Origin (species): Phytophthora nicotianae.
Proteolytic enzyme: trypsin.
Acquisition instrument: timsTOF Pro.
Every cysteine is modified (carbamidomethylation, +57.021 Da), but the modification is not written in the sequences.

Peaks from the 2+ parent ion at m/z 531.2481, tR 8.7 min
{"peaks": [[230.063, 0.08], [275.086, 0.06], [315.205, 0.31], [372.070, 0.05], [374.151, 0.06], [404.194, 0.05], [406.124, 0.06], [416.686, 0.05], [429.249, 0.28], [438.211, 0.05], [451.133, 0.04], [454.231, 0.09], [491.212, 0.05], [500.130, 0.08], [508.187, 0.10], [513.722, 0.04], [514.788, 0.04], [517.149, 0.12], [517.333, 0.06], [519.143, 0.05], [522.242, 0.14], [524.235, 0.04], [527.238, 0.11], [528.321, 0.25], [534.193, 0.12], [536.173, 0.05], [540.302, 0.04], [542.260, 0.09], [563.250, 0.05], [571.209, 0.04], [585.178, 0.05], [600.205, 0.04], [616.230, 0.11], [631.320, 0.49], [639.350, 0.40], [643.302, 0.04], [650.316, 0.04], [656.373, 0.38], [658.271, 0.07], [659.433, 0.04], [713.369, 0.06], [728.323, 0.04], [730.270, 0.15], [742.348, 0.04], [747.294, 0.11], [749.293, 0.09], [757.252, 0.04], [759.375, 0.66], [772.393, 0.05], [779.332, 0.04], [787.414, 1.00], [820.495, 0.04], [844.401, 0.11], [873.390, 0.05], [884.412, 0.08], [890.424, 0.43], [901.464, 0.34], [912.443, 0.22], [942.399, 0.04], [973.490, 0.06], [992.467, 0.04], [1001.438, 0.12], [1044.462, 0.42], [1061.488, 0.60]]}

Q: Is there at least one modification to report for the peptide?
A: No, none.

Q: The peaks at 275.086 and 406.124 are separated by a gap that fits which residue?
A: The residue mass of methionine (M) is 131.040, which matches the gap of 131.038.

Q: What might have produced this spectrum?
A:
1. CNMQVNPAK (0.99)

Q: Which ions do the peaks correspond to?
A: 315.205 is y3, 429.249 is y4, 528.321 is y5, 656.373 is y6, 787.414 is y7, 901.464 is y8, 275.086 is b2, 406.124 is b3, 534.193 is b4, 747.294 is b6, 639.350 is y6-NH3, 517.149 is b4-NH3, 616.230 is b5-NH3, 730.270 is b6-NH3, 522.242 is prec-H2O++, 1061.488 is prec, 374.151 is int. NMQ
Likely co-fragmented peptide: ATMQNLNDR [z=2] - 404.194 is y3, 631.320 is y5, 759.375 is y6, 890.424 is y7